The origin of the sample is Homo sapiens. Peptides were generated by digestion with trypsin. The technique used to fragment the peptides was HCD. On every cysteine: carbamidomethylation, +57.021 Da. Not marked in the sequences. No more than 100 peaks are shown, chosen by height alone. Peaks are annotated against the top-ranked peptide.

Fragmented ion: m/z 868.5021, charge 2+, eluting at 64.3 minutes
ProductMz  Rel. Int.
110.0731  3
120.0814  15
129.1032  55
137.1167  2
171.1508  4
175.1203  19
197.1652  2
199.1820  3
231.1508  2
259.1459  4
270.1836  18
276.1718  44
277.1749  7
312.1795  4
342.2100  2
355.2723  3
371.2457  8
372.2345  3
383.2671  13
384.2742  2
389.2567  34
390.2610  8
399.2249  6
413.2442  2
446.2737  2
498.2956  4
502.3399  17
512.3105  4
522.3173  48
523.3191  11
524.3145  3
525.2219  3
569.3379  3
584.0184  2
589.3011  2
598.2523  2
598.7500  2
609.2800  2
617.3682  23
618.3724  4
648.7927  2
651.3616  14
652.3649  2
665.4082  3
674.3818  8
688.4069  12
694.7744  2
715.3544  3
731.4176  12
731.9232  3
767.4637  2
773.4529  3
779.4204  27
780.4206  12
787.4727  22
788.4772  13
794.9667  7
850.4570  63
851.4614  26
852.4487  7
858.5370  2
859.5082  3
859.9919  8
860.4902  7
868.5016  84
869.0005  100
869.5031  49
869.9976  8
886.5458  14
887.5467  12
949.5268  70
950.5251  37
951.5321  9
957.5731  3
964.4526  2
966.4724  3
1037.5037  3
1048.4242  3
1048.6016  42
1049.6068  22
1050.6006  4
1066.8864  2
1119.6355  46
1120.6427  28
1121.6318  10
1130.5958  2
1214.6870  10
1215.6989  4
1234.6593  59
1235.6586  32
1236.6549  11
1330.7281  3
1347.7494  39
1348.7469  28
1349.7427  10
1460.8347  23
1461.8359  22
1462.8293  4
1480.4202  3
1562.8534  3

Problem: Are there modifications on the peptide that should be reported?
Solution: No, none to report.

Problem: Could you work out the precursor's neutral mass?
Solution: Subtract 1.00728 from the m/z and multiply the result by 2: 1734.990 Da.

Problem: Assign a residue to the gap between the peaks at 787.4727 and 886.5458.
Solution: Spacing 99.0731 -> valine (V), residue mass 99.0684.

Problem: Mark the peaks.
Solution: 175.1203 y(1), 312.1795 y(2), 522.3173 y(4), 651.3616 y(5), 779.4204 y(6), 850.4570 y(7), 949.5268 y(8), 1048.6016 y(9), 1119.6355 y(10), 1234.6593 y(11), 1347.7494 y(12), 674.3818 y(12)^2+, 1460.8347 y(13), 794.9667 y(14)^2+, 276.1718 b(2), 389.2567 b(3), 502.3399 b(4), 617.3682 b(5), 688.4069 b(6), 787.4727 b(7), 886.5458 b(8), 957.5731 b(9), 1214.6870 b(11), 1330.7281 y(12)-17, 259.1459 b(2)-17, 371.2457 b(3)-18, 372.2345 b(3)-17, 859.9919 parent-17^2+, 868.5016 parent^2+, 270.1836 internal AVV, 355.2723 internal KIL, 399.2249 internal LDAV, 413.2442 internal ILDA, 110.0731 immonium H, 120.0814 immonium F, 277.1749 b(2) isotope, 390.2610 b(3) isotope, 523.3191 y(4) isotope, 618.3724 b(5) isotope, 652.3649 y(5) isotope, 780.4206 y(6) isotope, 788.4772 b(7) isotope, 851.4614 y(7) isotope, 860.4902 parent-17^2+ isotope, 869.0005 parent^2+ isotope, 869.5031 parent^2+ 2nd isotope, 869.9976 parent^2+ 3rd isotope, 887.5467 b(8) isotope, 950.5251 y(8) isotope, 951.5321 y(8) 2nd isotope, 1049.6068 y(9) isotope, 1120.6427 y(10) isotope, 1215.6989 b(11) isotope, 1235.6586 y(11) isotope, 1236.6549 y(11) 2nd isotope, 1348.7469 y(12) isotope, 1349.7427 y(12) 2nd isotope, 1461.8359 y(13) isotope, 1462.8293 y(13) 2nd isotope

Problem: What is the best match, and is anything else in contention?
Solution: FKILDAVVAQEPLHR
How sure: almost certain, 99%